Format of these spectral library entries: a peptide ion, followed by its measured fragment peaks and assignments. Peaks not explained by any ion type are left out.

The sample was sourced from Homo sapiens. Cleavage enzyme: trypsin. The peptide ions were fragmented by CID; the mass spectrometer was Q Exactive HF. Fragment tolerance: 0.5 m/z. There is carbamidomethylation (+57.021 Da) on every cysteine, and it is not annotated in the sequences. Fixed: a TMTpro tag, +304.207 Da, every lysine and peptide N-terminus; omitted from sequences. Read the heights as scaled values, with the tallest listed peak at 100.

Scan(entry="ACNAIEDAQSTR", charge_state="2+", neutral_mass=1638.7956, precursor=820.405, mass_to_charge=[348.29, 376.25, 491.21, 508.31, 536.30, 545.23, 562.30, 563.28, 650.30, 659.27, 677.31, 678.17, 693.39, 721.41, 722.48, 788.31, 806.38, 811.38, 834.45, 835.54, 919.51, 963.46, 964.42, 990.48, 1061.48, 1078.50, 1079.50, 1104.56, 1149.56, 1247.54, 1264.57, 1265.47, 1277.62], intensity=[4.5, 14.6, 3.1, 2.2, 4.6, 3.3, 100.0, 14.5, 9.5, 4.8, 23.3, 3.3, 3.5, 24.2, 3.0, 8.4, 17.6, 16.7, 16.2, 2.4, 8.5, 22.4, 5.0, 11.6, 3.0, 91.3, 15.8, 6.9, 9.3, 2.9, 20.5, 6.4, 5.6], annotation=["a1", "b1", "y4", "a2", "b2", "y5-17", "y5", "y5 M+1", "b3", "y6-18", "y6", "y6 M+1", "a4", "b4", "b4 M+1", "y7-18", "y7", "parent-18^2", "b5", "b5 M+1", "y8", "b6", "b6 M+1", "y9", "b7-17", "b7", "b7 M+1", "y10", "b8", "y11-17", "y11", "y11 M+1", "b9"])
Confidence: 0.99